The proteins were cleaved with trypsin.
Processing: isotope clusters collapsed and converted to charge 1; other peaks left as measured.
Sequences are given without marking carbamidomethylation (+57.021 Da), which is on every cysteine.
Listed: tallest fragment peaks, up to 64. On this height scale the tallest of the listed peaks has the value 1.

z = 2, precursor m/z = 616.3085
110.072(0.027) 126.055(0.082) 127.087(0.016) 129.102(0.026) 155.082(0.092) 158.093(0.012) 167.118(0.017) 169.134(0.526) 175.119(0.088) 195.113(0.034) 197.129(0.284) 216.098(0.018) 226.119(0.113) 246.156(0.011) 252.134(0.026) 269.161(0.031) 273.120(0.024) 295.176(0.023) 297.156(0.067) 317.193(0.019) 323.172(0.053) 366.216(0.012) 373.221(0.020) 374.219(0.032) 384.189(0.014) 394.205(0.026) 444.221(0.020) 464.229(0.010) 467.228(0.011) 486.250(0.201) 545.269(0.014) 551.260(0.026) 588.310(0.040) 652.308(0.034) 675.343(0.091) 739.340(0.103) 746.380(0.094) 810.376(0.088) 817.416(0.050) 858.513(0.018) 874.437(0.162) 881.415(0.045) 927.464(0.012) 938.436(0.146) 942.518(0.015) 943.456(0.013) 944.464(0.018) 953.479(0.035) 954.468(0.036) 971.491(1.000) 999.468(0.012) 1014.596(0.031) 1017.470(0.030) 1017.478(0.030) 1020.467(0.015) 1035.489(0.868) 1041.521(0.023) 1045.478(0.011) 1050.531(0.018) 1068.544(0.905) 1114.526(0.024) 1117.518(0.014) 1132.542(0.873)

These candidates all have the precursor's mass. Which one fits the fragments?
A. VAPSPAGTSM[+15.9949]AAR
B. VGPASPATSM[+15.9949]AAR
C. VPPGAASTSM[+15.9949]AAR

Option: C; peptide: VPPGAASTSM[+15.9949]AAR. Ion types: b and y; matched: 7 for A, 7 for B and 13 for C.

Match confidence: confident
Annotation: 127.087 = int(PG-CO), 155.082 = int(PG), 158.093 = y_1-NH3, 167.118 = int(PP-CO), 169.134 = a_2, 175.119 = y_1, 195.113 = int(PP), 197.129 = b_2, 226.119 = int(PGA), 246.156 = y_2, 252.134 = int(PPG), 297.156 = int(PGAA), 317.193 = y_3, 323.172 = int(PPGA), 384.189 = int(PGAAS), 394.205 = int(PPGAA), 464.229 = y_4, 551.260 = y_5, 588.310 = y_6-CH4SO, 652.308 = y_6, 675.343 = y_7-CH4SO, 739.340 = y_7, 746.380 = y_8-CH4SO, 810.376 = y_8, 817.416 = y_9-CH4SO, 874.437 = y_10-CH4SO, 881.415 = y_9, 938.436 = y_10, 971.491 = y_11-CH4SO, 1017.478 = y_11-H2O, 1035.489 = y_11, 1068.544 = y_12-CH4SO, 1114.526 = y_12-H2O, 1132.542 = y_12